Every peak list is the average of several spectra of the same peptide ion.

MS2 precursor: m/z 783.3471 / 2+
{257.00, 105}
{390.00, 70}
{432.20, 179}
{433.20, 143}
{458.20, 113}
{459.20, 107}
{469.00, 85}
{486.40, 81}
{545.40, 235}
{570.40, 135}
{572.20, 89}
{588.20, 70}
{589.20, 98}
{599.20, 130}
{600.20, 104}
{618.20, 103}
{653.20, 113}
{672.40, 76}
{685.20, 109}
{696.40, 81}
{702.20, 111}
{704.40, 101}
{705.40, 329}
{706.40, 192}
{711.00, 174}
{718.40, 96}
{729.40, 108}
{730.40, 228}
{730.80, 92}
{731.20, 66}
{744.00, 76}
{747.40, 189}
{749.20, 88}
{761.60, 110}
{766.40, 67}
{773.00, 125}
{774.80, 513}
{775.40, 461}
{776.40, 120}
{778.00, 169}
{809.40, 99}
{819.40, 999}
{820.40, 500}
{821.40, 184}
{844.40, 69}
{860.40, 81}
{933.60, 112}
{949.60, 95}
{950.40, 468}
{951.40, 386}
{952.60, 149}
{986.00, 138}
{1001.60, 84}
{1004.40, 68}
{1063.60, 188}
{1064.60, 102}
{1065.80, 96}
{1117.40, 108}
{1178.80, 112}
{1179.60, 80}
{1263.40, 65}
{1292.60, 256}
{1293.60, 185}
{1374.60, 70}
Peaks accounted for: 432.20 = y3 +QER | 545.40 = y4 +L | 705.40 = y5 +C[+57.0215] | 819.40 = y6 +N | 950.40 = y7 +M | 1063.60 = y8 +L | 1292.60 = y10 +ND | 747.40 = b6 | 599.20 = b5-NH3 | 729.40 = b6-H2O | 730.40 = b6-NH3 | 844.40 = b7-NH3 | 1004.40 = b8-NH3 | 1117.40 = b9-NH3 | 1374.60 = b11-NH3 | 588.20 = a5 | 774.80 = precursor-H2O++ | 706.40 = y5 isotope | 820.40 = y6 isotope | 1064.60 = y8 isotope | 1293.60 = y10 isotope
Potential peptides:
1) LC[+57.0215]NDLMNC[+57.0215]LQER (firm)
Cleavages seen: 7 of 11

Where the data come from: Sample species: Danio rerio. Ions fragmented via CID. Expect fragment mass errors of up to 0.5 m/z.